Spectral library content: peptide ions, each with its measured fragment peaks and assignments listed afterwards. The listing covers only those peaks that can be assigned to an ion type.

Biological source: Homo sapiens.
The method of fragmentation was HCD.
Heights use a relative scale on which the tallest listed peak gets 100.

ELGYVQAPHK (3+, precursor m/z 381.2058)
	[110.072,16] "H immonium"
	[129.103,21] "y1-H2O"
	[130.087,11] "y1-NH3"
	[136.076,100] "Y immonium"
	[147.114,19] "y1"
	[193.098,89] "int(GY-CO)"
	[215.140,17] "a2"
	[221.093,37] "int(GY)"
	[225.124,29] "b2-H2O"
	[228.135,16] "int(VQ)"
	[235.120,43] "int(PH)"
	[266.162,28] "y2-H2O"
	[284.173,22] "y2"
	[320.161,4] "int(GYV)"
	[340.200,14] "y6 2+"
	[363.215,13] "y3-H2O"
	[452.266,27] "y4"
	[563.301,45] "y5-NH3"
	[580.324,26] "y5"
	[679.392,38] "y6"
ID confidence: 0.99

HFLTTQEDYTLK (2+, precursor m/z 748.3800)
	[110.073,53] "H immonium"
	[129.104,25] "y1-H2O"
	[130.088,10] "y1-NH3"
	[136.078,51] "Y immonium"
	[147.115,21] "y1"
	[215.142,23] "int(LT)"
	[257.143,64] "a2"
	[260.201,14] "y2"
	[285.139,100] "b2"
	[380.213,37] "b3-H2O"
	[398.225,16] "b3"
	[524.314,19] "y4"
	[739.386,30] "prec-H2O 2+"
	[972.457,20] "b8"
	[997.496,15] "y8"
	[1098.548,37] "y9"
	[1211.632,71] "y10"
	[1236.567,9] "b10"
	[1358.709,31] "y11"
ID confidence: 0.99